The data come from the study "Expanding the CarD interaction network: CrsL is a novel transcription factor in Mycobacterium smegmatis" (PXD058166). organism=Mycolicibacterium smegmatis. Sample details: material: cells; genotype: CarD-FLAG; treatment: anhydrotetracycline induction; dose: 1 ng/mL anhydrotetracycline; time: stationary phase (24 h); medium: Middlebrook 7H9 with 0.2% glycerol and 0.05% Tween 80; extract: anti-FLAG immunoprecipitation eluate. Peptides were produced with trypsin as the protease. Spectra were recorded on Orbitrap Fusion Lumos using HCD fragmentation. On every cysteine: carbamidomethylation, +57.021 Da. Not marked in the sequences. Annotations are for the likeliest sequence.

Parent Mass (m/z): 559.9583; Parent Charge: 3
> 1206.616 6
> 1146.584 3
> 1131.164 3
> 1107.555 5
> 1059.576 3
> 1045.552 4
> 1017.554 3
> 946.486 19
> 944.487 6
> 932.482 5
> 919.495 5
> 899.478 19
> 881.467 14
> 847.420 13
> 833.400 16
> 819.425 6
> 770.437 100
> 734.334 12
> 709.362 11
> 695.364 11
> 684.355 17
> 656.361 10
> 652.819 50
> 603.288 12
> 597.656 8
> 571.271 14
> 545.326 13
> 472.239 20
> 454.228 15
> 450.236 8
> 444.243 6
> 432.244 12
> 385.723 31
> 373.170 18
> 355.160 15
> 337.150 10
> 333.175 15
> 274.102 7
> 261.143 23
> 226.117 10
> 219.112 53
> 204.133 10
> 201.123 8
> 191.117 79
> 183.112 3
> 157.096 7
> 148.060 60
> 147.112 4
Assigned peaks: y1 148.060; b2 157.096; y2 261.143; internal-GDT 274.102; b4-H2O 355.160; b4 373.170; a5 444.243; b5-H2O 454.228; b5 472.239; internal-PHHGAA 571.271; b13²⁺ 652.819; b14²⁺ 709.362; y9 944.487; y10 1107.555; y11 1206.616
Sequences that fit:
1. VGDTVVYPHHGAALIE (very high, 99%)
Elemental formula: C76H116N20O23
Calculated mass: 1676.8522 Da
Mass error: +0.5 ppm
Backbone bonds with an ion: 8 of 15
Observed mass: 1676.853 Da
Specificity: one end was not made by the enzyme
Residues whose order the peaks leave open: V1-G2, D3-T4, P8-A13